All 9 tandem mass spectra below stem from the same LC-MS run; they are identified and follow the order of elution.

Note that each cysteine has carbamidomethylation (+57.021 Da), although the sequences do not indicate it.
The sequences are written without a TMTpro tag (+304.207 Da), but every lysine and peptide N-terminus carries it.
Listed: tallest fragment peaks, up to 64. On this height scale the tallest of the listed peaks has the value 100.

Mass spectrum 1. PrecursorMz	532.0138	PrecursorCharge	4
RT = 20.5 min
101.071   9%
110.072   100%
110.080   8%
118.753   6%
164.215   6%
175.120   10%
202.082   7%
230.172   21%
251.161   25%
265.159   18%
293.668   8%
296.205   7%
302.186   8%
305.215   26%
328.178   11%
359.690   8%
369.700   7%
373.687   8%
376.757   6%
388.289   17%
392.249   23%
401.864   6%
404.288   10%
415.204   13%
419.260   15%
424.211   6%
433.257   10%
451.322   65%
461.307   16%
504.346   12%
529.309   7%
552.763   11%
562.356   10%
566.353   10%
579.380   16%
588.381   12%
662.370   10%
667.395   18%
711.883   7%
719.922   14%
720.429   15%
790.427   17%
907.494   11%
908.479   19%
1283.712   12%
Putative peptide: SHGCTAEGLCCHK [confident, 99%]
Chemical formula: C74[13C]14H143N23[15N]4O27S3
Monoisotopic mass: 2124.0160 Da
Mass error: +4.7 ppm
Protein: Insulin receptor (Insr, P15208)
Protein's organism: Mus musculus
Stretches of unproven order: A6-G8, L9-C11
Peak assignments:
110.072  imm. H
265.159  b2²⁺
293.668  b3²⁺
305.215  cleaved tag
373.687  b4²⁺
392.249  b1
415.204  b5-H2O²⁺
424.211  b5²⁺
451.322  y1
529.309  b2
552.763  b8²⁺
588.381  y2

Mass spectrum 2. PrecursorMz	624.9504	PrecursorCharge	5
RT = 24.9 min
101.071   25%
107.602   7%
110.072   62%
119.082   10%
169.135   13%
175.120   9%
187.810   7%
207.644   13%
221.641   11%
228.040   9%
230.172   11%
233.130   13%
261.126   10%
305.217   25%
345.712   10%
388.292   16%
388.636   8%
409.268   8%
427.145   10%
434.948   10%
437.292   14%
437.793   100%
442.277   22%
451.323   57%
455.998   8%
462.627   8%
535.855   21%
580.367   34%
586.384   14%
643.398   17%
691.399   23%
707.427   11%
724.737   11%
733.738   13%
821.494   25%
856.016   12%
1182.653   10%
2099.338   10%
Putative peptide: HKPVTNQVECHPYLTQEK [confident, 99%]
Chemical formula: C120[13C]21H225N31[15N]6O39S
Monoisotopic mass: 3119.7008 Da
Mass error: +4.8 ppm
Stretches of unproven order: P3-V4, V8-E9, C10-H11, P12-Y13, L14-Q16
Peak assignments:
101.071  imm. Q
110.072  imm. H
221.641  b1²⁺
233.130  int(PY-CO)
261.126  int(PY)
305.217  cleaved tag
345.712  y3-H2O²⁺
427.145  int(ECH)
437.793  b2²⁺
442.277  b1
451.323  y1
535.855  b4²⁺
580.367  y2
586.384  b5²⁺
643.398  b6²⁺
691.399  y3-NH3
707.427  b7²⁺
733.738  b13³⁺
821.494  b9²⁺
1182.653  y7

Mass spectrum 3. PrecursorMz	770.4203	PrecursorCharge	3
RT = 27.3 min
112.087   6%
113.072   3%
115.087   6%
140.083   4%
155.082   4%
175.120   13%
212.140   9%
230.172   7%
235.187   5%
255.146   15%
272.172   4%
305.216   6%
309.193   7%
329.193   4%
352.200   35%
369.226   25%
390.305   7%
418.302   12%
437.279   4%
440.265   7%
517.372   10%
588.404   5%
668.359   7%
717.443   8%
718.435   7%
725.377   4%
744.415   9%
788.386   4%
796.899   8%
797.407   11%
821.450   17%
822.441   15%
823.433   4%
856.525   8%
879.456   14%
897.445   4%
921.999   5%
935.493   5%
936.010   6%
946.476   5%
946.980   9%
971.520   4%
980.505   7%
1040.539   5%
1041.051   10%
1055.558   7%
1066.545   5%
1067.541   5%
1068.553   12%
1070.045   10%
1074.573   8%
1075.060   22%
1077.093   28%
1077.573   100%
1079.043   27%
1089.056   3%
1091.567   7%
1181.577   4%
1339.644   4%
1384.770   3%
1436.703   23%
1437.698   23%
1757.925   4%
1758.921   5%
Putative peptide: IVAERPGTNSTGPGPMAPPR [confident, 99%]
Chemical formula: C93[13C]7H166N28[15N]2O30S
Monoisotopic mass: 2308.2282 Da
Mass error: +4.7 ppm
Protein: Transcription intermediary factor 1-beta (Trim28, Q62318)
Protein's organism: Mus musculus
Stretches of unproven order: G7-T8, P15-M16
Peak assignments:
112.087  imm. R-NH3
155.082  int(PG)
175.120  y1
255.146  y2-NH3
272.172  y2
305.216  cleaved tag
352.200  y3-NH3
369.226  y3
390.305  a1
418.302  b1
437.279  b5²⁺
440.265  y4
517.372  b2
588.404  b3
668.359  y6
717.443  b4
725.377  y7
744.415  b12²⁺
788.386  y16-NH3²⁺
796.899  y16²⁺
797.407  y16²⁺ 13C
821.450  b14²⁺
822.441  y8
856.525  b5-NH3
879.456  y9
935.493  b16²⁺
946.476  y19²⁺
946.980  y19²⁺ 13C
980.505  y10
1067.541  y11
1181.577  y12
1339.644  y14
1436.703  y15
1437.698  y15 13C

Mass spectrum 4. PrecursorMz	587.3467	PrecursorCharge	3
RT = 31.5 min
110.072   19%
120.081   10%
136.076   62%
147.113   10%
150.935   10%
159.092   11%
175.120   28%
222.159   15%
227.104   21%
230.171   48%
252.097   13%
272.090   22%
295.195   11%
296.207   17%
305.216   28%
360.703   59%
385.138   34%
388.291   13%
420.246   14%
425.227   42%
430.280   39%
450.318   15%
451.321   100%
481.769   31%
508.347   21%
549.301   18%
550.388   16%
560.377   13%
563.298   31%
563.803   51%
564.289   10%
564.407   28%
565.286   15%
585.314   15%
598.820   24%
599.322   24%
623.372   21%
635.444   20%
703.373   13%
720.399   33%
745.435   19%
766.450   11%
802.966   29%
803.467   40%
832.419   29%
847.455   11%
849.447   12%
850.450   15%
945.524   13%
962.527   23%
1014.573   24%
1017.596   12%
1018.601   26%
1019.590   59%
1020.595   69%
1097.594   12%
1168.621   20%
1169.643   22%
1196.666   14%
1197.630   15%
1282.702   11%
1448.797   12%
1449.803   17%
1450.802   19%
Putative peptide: RGSDELYAIK [confident, 99%]
Chemical formula: C66[13C]14H132N16[15N]4O23
Monoisotopic mass: 1759.0125 Da
Mass error: +3.3 ppm
Protein: Protein kinase C gamma type (Prkcg, P63318)
Protein's organism: Mus musculus
Stretches of unproven order: R1-D4
Peak assignments:
136.076  imm. Y
305.216  cleaved tag
360.703  b4²⁺
425.227  b5²⁺
451.321  y1
481.769  b6²⁺
563.298  b7²⁺
564.407  y2
598.820  b8²⁺
599.322  b8²⁺ 13C
635.444  y3
703.373  b4-NH3
720.399  b4
832.419  b5-NH3
849.447  b5
962.527  b6
1282.702  y9-NH3

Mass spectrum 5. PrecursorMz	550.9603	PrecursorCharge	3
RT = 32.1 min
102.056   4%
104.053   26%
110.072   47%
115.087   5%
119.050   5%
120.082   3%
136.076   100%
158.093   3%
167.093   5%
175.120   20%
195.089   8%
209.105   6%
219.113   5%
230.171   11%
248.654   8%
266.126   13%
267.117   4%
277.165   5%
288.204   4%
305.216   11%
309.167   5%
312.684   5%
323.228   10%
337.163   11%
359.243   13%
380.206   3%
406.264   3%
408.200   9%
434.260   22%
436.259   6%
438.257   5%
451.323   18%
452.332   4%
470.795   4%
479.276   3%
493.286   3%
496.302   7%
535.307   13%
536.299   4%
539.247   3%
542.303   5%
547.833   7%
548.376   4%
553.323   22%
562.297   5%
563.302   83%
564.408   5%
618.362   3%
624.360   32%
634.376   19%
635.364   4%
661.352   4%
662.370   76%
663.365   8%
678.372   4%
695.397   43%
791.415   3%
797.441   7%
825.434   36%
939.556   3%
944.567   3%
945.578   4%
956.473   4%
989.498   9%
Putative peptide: EEVYMAAGHALR [confident, 99%]
Chemical formula: C66[13C]7H116N18[15N]2O21S
Monoisotopic mass: 1649.8520 Da
Mass error: +4.3 ppm
Protein: Protein phosphatase 1 regulatory subunit 29 (Elfn2, Q68FM6)
Protein's organism: Mus musculus
Stretches of unproven order: none
Peak assignments:
102.056  imm. E
104.053  imm. M
110.072  imm. H
136.076  imm. Y
158.093  y1-NH3
167.093  int(GH-CO)
175.120  y1
195.089  int(GH)
209.105  int(HA)
248.654  y4²⁺
266.126  int(AGH)
277.165  y5²⁺
288.204  y2
305.216  cleaved tag
312.684  y6²⁺
337.163  int(AAGH)
359.243  y3
406.264  a1
434.260  b1
479.276  y4-NH3
496.302  y4
535.307  a2
536.299  y5-NH3
553.323  y5
563.302  b2
624.360  y6
634.376  a3
662.370  b3
678.372  y7-NH3
695.397  y7
797.441  a4
825.434  b4
956.473  b5
989.498  y9

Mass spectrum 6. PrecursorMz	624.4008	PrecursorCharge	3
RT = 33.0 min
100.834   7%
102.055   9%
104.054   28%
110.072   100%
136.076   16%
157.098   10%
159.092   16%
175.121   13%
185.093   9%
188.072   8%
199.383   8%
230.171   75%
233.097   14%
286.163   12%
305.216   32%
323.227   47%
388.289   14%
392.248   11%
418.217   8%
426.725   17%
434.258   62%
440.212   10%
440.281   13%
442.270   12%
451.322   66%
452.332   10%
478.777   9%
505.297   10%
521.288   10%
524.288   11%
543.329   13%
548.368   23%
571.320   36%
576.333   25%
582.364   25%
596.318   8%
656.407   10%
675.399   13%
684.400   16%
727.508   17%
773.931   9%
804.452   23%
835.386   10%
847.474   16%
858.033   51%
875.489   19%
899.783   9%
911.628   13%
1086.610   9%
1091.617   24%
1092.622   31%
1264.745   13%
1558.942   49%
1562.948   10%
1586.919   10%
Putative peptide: EAAVEALKK [confident, 99%]
Chemical formula: C66[13C]21H150N14[15N]6O23
Monoisotopic mass: 1870.1709 Da
Mass error: +5.1 ppm
Protein: NAD(P)H dehydrogenase [quinone] 1 (Nqo1, Q64669)
Protein's organism: Mus musculus
Stretches of unproven order: L7-K8
Peak assignments:
102.055  imm. E
305.216  cleaved tag
434.258  b1
451.322  y1
505.297  b2
576.333  b3
675.399  b4
804.452  b5
875.489  b6

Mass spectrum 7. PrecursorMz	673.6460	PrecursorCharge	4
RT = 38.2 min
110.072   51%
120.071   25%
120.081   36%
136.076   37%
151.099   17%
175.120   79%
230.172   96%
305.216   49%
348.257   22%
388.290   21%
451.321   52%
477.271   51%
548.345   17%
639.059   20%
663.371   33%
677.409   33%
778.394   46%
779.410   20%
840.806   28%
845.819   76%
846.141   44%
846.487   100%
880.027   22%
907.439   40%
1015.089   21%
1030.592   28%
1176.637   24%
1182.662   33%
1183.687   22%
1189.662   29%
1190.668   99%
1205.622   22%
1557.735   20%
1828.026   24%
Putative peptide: ATADDELSFKRGDILK [fairly confident, 90%]
Chemical formula: C101[13C]21H202N24[15N]6O36
Monoisotopic mass: 2690.5425 Da
Mass error: +4.6 ppm
Protein: Growth factor receptor-bound protein 2 (Grb2, Q60631)
Protein's organism: Mus musculus
Stretches of unproven order: A1-A3, L7-L15
Peak assignments:
120.081  imm. F
305.216  cleaved tag
348.257  a1
451.321  y1
548.345  b3
663.371  b4
778.394  b5
907.439  b6
1015.089  y12²⁺

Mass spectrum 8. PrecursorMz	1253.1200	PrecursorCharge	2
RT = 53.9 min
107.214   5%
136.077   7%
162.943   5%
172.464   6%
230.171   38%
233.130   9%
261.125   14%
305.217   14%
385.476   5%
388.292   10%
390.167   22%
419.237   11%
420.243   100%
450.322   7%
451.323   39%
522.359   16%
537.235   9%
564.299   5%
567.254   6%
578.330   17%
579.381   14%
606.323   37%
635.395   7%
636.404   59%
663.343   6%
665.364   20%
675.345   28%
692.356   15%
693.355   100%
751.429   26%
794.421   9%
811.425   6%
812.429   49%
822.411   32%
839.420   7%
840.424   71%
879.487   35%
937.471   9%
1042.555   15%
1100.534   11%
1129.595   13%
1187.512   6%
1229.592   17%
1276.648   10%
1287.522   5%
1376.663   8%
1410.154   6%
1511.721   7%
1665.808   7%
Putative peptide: DWSFPYEFSYGADGGAK [confident, 99%]
Chemical formula: C105[13C]14H163N21[15N]4O34
Monoisotopic mass: 2504.2145 Da
Mass error: +4.4 ppm
Protein: Atlastin-1 (Atl1, Q8BH66)
Protein's organism: Mus musculus
Stretches of unproven order: G11-A12
Peak assignments:
136.077  imm. Y
233.130  int(PY-CO)
261.125  int(PY)
305.217  cleaved tag
390.167  int(PYE)
420.243  b1
451.323  y1
522.359  y2
537.235  int(FPYE)
578.330  a2
579.381  y3
606.323  b2
636.404  y4
665.364  a3
675.345  b3-H2O
693.355  b3
751.429  y5
812.429  a4
822.411  b4-H2O
840.424  b4
879.487  y7
937.471  b5
1042.555  y8
1100.534  b6
1129.595  y9
1229.592  b7
1276.648  y10
1376.663  b8
1665.808  y13

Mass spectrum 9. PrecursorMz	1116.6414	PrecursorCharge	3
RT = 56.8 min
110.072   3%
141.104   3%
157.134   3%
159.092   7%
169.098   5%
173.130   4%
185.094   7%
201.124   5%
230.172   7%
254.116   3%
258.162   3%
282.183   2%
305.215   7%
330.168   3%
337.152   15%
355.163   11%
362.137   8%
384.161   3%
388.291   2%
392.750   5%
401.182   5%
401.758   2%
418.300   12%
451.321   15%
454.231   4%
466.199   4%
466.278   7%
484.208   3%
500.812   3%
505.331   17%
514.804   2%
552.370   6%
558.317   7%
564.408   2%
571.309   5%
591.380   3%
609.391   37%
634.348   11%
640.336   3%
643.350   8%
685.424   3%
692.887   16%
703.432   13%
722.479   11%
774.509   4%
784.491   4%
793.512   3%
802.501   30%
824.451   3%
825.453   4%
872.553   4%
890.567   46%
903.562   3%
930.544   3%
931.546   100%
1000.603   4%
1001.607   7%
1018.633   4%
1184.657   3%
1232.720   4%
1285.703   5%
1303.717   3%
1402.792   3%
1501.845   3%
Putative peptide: LSPTVEPSSTVVSLEWVDVQPAIGTK [fairly confident, 90%]
Chemical formula: C139[13C]14H249N31[15N]4O47
Monoisotopic mass: 3346.8521 Da
Mass error: +15.0 ppm
Stretches of unproven order: P3-T4, P7-T10, S13-V17, D18-V19
Peak assignments:
141.104  int(PA-CO)
159.092  imm. W
169.098  int(PA)
173.130  int(TV-CO)
185.094  int(SP)
201.124  int(TV)
282.183  int(PAI)
305.215  cleaved tag
330.168  int(TVE)
401.182  int(WVD)
418.300  b1
451.321  y1
500.812  y7-H2O²⁺
505.331  b2
552.370  y2
571.309  int(PSSTVV)
591.380  y3-H2O
609.391  y3
685.424  b4-H2O
703.432  b4
722.479  y4
774.509  a5
784.491  b5-H2O
793.512  y5
802.501  b5
872.553  y6-H2O
890.567  y6
931.546  b6
1001.607  y7-NH3
1018.633  y7
1184.657  b9-H2O
1232.720  y9
1285.703  b10-H2O
1303.717  b10
1402.792  b11
1501.845  b12

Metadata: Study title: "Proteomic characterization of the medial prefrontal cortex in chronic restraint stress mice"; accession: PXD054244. Biological source: Mus musculus. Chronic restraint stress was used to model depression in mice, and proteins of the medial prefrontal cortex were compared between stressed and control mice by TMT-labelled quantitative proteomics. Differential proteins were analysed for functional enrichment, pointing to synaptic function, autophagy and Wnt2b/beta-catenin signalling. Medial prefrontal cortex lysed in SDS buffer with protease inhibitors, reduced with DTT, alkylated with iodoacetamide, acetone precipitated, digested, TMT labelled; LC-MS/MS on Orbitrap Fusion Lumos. Sample conditions: material: medial prefrontal cortex. enzyme=trypsin. The peptides were measured on Orbitrap Fusion Lumos.